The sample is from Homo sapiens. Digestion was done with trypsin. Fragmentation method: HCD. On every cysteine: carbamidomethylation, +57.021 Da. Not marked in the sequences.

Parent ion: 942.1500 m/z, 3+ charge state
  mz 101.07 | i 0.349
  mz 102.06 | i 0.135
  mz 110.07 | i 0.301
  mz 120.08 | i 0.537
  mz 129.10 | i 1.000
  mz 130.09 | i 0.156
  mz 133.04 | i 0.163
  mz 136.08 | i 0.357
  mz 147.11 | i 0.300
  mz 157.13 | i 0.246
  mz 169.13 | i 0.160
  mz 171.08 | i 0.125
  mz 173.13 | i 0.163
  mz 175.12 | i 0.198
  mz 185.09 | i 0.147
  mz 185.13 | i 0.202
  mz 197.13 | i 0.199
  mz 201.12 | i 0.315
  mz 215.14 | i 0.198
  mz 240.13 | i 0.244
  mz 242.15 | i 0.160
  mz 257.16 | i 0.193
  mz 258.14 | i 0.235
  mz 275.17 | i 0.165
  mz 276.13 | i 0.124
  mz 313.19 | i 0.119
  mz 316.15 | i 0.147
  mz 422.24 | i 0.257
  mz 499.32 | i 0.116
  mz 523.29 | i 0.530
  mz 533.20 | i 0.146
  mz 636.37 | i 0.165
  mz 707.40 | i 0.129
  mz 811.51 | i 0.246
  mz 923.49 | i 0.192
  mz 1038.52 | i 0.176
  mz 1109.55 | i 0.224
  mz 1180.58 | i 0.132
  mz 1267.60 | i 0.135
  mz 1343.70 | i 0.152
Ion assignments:
  101.07 imm. Q
  102.06 imm. E
  120.08 imm. F
  129.10 y1-H2O
  130.09 y1-NH3
  133.04 imm. C(cam)
  147.11 y1
  157.13 a2
  173.13 int SL-CO
  185.13 b2
  197.13 int IT-H2O
  201.12 int SL
  215.14 int IT
  242.15 int LQ
  257.16 y2-H2O
  258.14 y2-NH3
  275.17 y2
  276.13 int FQ
  313.19 b3
  316.15 int SID
  422.24 y3
  523.29 y4
  636.37 y5
  707.40 y6
  811.51 b8
  923.49 y8
  1038.52 y9
  1109.55 y10
  1180.58 y11
  1267.60 y12
  1343.70 b13
Hits: {"ALQKGSLLGCSIDITSAADSEAITFQK": "99%"}
PTMs: only the fixed ones
Molecular formula: C121H202N32O43S
Calculated monoisotopic mass: 2823.4324 Da
Precursor mass error: -1.5 ppm
Matched intensity: 81%
Source protein: Calpain-2 catalytic subunit (CAPN2, P17655)
Location: 231-257
Order not fixed by the main ion series: A1-L2, K4-L8, G9-D13, I14-T15, S20-E21